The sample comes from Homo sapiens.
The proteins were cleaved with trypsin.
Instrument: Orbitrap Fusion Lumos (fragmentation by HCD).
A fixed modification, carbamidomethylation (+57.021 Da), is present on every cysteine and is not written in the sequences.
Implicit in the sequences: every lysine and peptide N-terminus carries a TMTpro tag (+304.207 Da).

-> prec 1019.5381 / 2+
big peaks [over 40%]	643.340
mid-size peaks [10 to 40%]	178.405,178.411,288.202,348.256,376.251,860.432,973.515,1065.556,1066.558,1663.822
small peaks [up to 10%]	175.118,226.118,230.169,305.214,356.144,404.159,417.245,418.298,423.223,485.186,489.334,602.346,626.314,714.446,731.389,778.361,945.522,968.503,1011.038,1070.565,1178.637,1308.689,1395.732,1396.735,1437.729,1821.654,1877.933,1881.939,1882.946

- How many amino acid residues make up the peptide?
  It contains 15 residues.

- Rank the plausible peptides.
  APEEELPPLDPEEIR [99%]

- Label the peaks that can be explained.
  y_1 = 175.118, y_2 = 288.202, y_3 = 417.245, y_5 = 643.340, y_8 = 968.503, y_9 = 1065.556, y_10 = 1178.637, b_1 = 376.251, b_3 = 602.346, b_4 = 731.389, b_5 = 860.432, b_6 = 973.515, b_7 = 1070.565, b_10 = 1395.732, y_5-NH3 = 626.314, a_1 = 348.256, a_6 = 945.522, int. PEE = 356.144, int. PPLD = 423.223, int. PEEE = 485.186, cleaved tag = 305.214, b_10 13C = 1396.735

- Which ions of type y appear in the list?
  y1, y2, y3, y5, y8, y9 and y10.